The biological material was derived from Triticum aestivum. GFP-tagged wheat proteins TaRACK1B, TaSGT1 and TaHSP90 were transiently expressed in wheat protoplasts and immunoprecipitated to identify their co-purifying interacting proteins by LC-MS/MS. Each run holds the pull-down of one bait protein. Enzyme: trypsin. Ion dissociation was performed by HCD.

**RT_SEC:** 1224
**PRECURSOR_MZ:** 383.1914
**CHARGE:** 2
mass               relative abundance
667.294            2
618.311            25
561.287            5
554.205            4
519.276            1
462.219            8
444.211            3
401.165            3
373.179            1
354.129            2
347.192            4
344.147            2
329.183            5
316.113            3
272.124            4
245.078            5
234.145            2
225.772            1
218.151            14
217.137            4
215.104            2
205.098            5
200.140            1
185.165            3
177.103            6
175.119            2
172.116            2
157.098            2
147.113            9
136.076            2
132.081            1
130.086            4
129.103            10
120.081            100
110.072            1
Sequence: FGVDEAK (confident, 99%)
Chemical formula: C34H52N8O12; Calculated mass: 764.3705 Da; Matched intensity: 88%; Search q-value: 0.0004; Observed mass: 764.368 Da
Fragment ions:
147.113 y1
218.151 y2
347.192 y3
462.219 y4
561.287 y5
618.311 y6
205.098 b2
129.103 y1-H2O
130.086 y1-NH3
200.140 y2-H2O
329.183 y3-H2O
444.211 y4-H2O
177.103 a2
157.098 internal GV
215.104 internal VD
245.078 internal DE
272.124 internal GVD
316.113 internal DEA
344.147 internal VDE
401.165 internal GVDE
120.081 imm(F)